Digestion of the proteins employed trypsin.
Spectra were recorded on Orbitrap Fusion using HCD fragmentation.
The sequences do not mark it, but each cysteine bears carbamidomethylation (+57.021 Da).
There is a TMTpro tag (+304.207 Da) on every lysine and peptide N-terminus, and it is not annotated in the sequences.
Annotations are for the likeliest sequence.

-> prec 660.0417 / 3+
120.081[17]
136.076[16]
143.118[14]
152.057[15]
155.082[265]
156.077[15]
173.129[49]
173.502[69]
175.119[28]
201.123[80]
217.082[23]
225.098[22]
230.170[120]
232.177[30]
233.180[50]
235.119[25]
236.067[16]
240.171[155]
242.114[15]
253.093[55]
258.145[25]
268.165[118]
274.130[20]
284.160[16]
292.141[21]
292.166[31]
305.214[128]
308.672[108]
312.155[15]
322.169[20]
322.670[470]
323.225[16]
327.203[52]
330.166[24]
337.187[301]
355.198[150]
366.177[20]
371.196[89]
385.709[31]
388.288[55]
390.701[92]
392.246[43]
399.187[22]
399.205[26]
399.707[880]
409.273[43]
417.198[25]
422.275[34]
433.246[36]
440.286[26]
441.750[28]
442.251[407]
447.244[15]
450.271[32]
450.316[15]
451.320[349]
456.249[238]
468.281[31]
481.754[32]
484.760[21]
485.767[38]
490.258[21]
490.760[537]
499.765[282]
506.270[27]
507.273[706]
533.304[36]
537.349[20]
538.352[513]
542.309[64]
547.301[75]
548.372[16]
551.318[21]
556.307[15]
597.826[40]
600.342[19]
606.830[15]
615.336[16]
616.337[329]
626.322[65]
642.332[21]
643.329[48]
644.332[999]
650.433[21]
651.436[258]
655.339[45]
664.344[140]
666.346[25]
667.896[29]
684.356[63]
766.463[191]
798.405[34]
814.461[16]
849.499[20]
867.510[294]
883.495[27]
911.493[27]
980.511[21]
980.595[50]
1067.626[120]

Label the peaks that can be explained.
y(1) +K = 451.32, y(2) +S = 538.35, y(3) +L = 651.44, y(4) +D = 766.46, y(5) +T = 867.51, y(6) +I = 980.60, y(7) +S = 1067.63, y(10)++ +PGI = 667.90, b(1) +S = 392.25, b(2) +D = 507.27, b(3) +H = 644.33, b(3)++ = 322.67, b(4)++ +P = 371.20, b(5) +G = 798.41, b(5)++ = 399.71, b(6) +I = 911.49, b(6)++ = 456.25, b(7)++ +S = 499.77, b(8)++ +I = 556.31, b(9)++ +T = 606.83, b(10)++ +D = 664.34, y(5)-H2O = 849.50, b(3)-H2O = 626.32, b(5)-H2O++ = 390.70, b(6)-H2O++ = 447.24, b(7)-H2O = 980.51, b(7)-H2O++ = 490.76, b(8)-H2O++ = 547.30, b(9)-H2O++ = 597.83, b(10)-H2O++ = 655.34, a(3) = 616.34, a(6) = 883.50, internal-PG = 155.08, internal-IS-CO = 173.13, internal-IS = 201.12, internal-TD = 217.08, internal-DH-CO = 225.10, internal-HP = 235.12, internal-DH = 253.09, internal-GIS = 258.15, internal-PGI = 268.17, internal-HPG = 292.14, internal-ITD-H2O = 312.16, internal-ITD = 330.17, internal-PGIS = 355.20, internal-SITD = 417.20, internal-PGISI = 468.28, intact tag = 305.21

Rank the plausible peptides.
SDHPGISITDLSK [99%]

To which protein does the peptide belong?
FACT complex subunit SSRP1 (Ssrp1, Q04931), residues 567 to 579.

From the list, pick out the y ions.
y1, y2, y3, y4, y5, y6, y7 and y10.